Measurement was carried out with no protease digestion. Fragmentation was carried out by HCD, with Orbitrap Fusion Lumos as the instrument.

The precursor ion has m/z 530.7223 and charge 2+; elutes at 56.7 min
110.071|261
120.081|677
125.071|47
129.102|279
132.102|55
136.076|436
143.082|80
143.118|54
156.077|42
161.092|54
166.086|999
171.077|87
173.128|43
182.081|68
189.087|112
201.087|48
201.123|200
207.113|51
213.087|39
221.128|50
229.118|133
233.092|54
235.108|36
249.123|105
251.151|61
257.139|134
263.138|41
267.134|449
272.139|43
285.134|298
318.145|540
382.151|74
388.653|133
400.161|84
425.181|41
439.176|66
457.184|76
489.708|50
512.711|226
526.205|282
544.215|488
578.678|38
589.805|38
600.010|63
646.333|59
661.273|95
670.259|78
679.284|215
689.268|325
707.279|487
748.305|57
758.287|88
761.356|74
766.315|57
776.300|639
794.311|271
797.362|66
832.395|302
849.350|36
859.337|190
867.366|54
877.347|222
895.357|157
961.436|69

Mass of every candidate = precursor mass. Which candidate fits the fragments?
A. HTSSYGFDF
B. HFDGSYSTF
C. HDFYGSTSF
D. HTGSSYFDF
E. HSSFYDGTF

B, which is HFDGSYSTF. Matching the b and y ions to the spectrum gives 2 for A, 9 for B, 5 for C, 2 for D and 5 for E.

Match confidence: 99%
Peak identities: 166.09: y1, 267.13: y2, 285.13: b2, 400.16: b3, 457.18: b4, 544.22: b5, 707.28: b6, 794.31: b7, 895.36: b8, 249.12: y2-H2O, 382.15: b3-H2O, 439.18: b4-H2O, 526.21: b5-H2O, 689.27: b6-H2O, 388.65: b7-H2O^2+, 877.35: b8-H2O, 257.14: a2, 679.28: a6, 766.32: a7, 867.37: a8, 161.09: int ST-CO, 171.08: int ST-H2O, 189.09: int ST, 110.07: H immonium, 120.08: F immonium, 136.08: Y immonium